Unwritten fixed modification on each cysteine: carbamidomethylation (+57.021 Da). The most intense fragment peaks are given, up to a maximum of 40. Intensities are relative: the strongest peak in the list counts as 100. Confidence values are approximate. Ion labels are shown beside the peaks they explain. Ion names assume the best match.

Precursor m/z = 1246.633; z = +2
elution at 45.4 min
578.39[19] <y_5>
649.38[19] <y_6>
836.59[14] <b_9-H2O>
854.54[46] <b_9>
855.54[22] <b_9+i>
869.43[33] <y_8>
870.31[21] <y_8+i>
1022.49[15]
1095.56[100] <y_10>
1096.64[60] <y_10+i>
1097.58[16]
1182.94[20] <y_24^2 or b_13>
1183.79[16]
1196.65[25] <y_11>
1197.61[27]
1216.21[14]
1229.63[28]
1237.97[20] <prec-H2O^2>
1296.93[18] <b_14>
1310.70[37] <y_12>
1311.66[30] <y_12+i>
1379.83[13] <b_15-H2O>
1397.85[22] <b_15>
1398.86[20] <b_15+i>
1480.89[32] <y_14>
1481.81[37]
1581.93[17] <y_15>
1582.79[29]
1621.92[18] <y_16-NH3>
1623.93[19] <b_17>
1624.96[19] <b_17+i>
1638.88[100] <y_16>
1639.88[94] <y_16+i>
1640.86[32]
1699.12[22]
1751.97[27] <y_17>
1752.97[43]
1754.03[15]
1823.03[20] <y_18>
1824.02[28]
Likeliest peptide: KVNLGGTAIGTGINTPEGYAATACR - good
Modifications: only the fixed ones; Elemental formula: C105H174N32O36S; Matched intensity: 73%; Cleavages seen: 11 of 24; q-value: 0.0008; Protein: Aspartate ammonia-lyase (aspA, U1EXG3); Peptide ends: one end was not made by the enzyme

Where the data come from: Sample species: Cutibacterium granulosum DSM 20700. Cleaved with trypsin. MS instrument: Orbitrap Fusion Lumos | fragmentation: CID. Fragments were measured at unit resolution, so match them within 0.5 m/z.